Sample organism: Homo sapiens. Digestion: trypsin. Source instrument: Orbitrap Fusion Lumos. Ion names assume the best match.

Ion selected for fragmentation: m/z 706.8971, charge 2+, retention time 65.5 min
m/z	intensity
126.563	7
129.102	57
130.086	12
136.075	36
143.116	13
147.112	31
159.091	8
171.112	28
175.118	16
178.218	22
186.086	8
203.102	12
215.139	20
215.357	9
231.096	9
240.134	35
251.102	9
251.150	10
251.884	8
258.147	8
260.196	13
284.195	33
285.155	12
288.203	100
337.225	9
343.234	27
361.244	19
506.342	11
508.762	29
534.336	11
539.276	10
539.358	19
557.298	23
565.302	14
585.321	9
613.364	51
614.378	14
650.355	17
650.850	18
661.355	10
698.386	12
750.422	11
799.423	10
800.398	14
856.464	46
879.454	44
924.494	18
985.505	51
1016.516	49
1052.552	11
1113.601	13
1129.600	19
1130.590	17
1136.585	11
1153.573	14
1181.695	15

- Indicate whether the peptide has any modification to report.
  Negative.

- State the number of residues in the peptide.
  12 residues in total.

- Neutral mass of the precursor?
  The value is 1411.780 Da, the product of (m/z − 1.00728) and 2.

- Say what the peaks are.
  147.112: y(1) +K
260.196: y(2) +L
361.244: y(3) +T
750.422: y(6) +NFQ
879.454: y(7) +E
1016.516: y(8) +H
508.762: y(8)++
1129.600: y(9) +L
565.302: y(9)++
650.355: y(11)++ +GI
171.112: b(2) +IG
284.195: b(3) +I
534.336: b(5) +LH
924.494: b(8) +ENF
1052.552: b(9) +Q
129.102: y(1)-H2O
130.086: y(1)-NH3
343.234: y(3)-H2O
143.116: a(2)
506.342: a(5)
698.386: parent-NH3++

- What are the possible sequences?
  IGILHENFQTLK
Posterior probability: 0.99
Likely interfering peptide: VAEKEGWPLDIR, 2+, precursor 706.88. Ions: y(1) 175.118, y(2) 288.203, y(5) 613.364, y(7) 856.464, y(8) 985.505, y(9) 1113.601